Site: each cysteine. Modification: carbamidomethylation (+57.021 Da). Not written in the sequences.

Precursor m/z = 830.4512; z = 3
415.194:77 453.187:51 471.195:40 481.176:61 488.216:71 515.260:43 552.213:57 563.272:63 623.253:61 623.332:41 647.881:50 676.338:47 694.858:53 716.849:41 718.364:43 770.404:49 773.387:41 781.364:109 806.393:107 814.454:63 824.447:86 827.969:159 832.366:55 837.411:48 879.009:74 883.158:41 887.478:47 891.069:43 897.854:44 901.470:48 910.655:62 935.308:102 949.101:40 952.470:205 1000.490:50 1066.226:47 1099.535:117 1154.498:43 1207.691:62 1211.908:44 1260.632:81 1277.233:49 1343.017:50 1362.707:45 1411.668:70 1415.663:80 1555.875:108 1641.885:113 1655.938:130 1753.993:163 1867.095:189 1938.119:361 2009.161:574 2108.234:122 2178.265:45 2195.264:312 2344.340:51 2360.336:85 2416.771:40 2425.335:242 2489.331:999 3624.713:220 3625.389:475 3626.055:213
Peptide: M[Oxidation]M[Oxidation]SVAALVVNFSQPIAGRPSLLR
P(correct): 0.90
Intensity explained: 46%
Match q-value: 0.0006
Source protein: Neurolysin, mitochondrial (Nln, Q91YP2)
Taxon: Mus musculus
Residues whose order the peaks leave open: N10-F11, S12-R23
Annotated peaks: 481.176: b4 | 488.216: b5-CH4SO | 552.213: b5 | 623.253: b6 | 647.881: y12++ | 824.447: prec-H2O+++ | 827.969: y15++ | 1555.875: y14 | 1753.993: y16 | 1867.095: y17 | 1938.119: y18 | 2009.161: y19 | 2108.234: y20 | 2178.265: y21-NH3 | 2195.264: y21 | 2489.331: prec

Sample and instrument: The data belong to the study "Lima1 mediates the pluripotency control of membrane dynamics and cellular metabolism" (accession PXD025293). Sampled organism(s): Mus musculus. Recorded for this sample: treatment: proximity-dependent biotinylation of Lima1 interactors; extract: anti-biotin antibody enrichment of biotinylated peptides. Proteolysis was carried out with trypsin. Data acquired on timsTOF Pro. Charge deconvolution was applied to those fragments whose charge was readable.